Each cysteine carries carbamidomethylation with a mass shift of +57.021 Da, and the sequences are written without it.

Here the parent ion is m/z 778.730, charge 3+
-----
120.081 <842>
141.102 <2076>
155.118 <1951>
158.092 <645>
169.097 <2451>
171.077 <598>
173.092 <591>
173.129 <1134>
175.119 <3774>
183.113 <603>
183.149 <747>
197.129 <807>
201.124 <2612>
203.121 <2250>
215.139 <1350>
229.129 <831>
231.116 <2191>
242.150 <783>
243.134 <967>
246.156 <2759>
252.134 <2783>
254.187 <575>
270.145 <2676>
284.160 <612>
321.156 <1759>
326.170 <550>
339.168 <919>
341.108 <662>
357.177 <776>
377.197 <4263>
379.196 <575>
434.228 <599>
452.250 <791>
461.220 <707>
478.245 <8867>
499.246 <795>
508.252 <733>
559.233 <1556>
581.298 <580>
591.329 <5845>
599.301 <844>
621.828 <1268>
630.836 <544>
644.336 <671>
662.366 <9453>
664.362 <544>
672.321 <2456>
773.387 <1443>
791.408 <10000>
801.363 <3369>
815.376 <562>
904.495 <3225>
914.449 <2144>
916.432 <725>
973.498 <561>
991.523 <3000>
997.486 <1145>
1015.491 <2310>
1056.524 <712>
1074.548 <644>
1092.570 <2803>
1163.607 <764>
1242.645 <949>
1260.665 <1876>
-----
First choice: VMVCQLEITPATSLEALTMAR
Match probability: 0.90
Molecular formula: C99H172N26O32S3
Calculated monoisotopic mass: 2333.1793 Da
Share of listed intensity explained: 73%
Protein's organism: Homo sapiens
Annotated peaks: int(PA-28) 141.102 | y1-17 158.092 | int(PA) 169.097 | int(AT) 173.092 | int(SL-28) 173.129 | y1 175.119 | int(SL-18) 183.113 | int(IT-18) 197.129 | int(SL) 201.124 | a2 203.121 | int(IT) 215.139 | y2-17 229.129 | b2 231.116 | int(QL) 242.150 | int(LE) 243.134 | y2 246.156 | int(TPA-18) 252.134 | int(TPA) 270.145 | int(PATS) 357.177 | y3 377.197 | y4-17 461.220 | y4 478.245 | y5 591.329 | int(PATSLE) 599.301 | y12-18^2 621.828 | y12^2 630.836 | y6 662.366 | y7 791.408 | y8 904.495 | y9 991.523 | b9-18 1056.524 | y10 1092.570 | y11 1163.607 | y12 1260.665

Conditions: The specimen is from Homo sapiens. Protease for the digest: trypsin. Note that fragmentation was by HCD.